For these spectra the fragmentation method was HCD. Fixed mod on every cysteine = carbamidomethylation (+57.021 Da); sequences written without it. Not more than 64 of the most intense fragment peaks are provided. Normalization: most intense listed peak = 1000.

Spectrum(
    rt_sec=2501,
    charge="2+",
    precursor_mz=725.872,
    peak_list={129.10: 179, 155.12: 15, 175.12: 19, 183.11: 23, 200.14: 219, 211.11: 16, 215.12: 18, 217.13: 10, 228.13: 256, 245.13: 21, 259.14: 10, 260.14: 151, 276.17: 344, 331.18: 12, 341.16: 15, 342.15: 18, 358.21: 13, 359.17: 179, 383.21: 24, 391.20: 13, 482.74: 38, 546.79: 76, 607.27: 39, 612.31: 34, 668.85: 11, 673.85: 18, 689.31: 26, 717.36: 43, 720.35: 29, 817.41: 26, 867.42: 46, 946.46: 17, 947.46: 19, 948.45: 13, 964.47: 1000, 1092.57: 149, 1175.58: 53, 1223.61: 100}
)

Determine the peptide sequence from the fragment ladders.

Neutral precursor mass: 1449.729 Da, from m/z 725.872 at charge 2+.

Stepping through the y ions from the C-terminus, beginning from water plus a proton (19.018):
y1 175.12: +156.10 = R
y2 276.17: +101.05 = T
y3 391.20: +115.03 = D
y5 607.27: +216.07 = tentatively D + T, or E + S, order unknown
y6 720.35: +113.08 = L/I
y7 867.42: +147.07 = F
y8 964.47: +97.05 = P
y9 1092.57: +128.10 = K
y10 1223.61: +131.04 = M
Delta mass, final y ion to intact peptide (MH+): 227.13 = tentatively A + R, or L/I + N, or Q + V, order unknown

From the N-terminus, the b series, with one proton (1.007) as its origin:
b2 228.13: +227.12 = tentatively A + R, or L/I + N, or Q + V, order unknown
b3 359.17: +131.04 = M
b 1175.58: +816.41 = a gap, not read here
(MH+ - H2O) less the final b ion: 257.15 = tentatively E + K, or R + T, order unknown

So far the sequence reads [gap 227.12]MKPFL[gap 216.07]DTR, with masses in place of the unread parts. Each L may be isoleucine.

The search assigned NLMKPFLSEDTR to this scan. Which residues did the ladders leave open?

NL weighs 227.127, for the gap of 227.12.
SE weighs 216.075, for the gap of 216.07.
Total: 1449.729 Da calculated, 1449.729 Da from the precursor.

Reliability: high
What each peak is: y1 (175.12), y2 (276.17), y3 (391.20), y5 (607.27), y6 (720.35), y7 (867.42), y8 (964.47), y8(2+) (482.74), y9 (1092.57), y9(2+) (546.79), y10 (1223.61), y10(2+) (612.31), y11(2+) (668.85), b2 (228.13), b3 (359.17), b10 (1175.58), y2-17 (259.14), y8-18 (946.46), b2-17 (211.11), b3-18 (341.16), b3-17 (342.15), a2 (200.14), a3 (331.18), p-17(2+) (717.36), int(PF-28) (217.13), int(PF) (245.13), int(MK) (260.14), int(PFL) (358.21), int(PFLSED) (689.31), y8-18+i (947.46)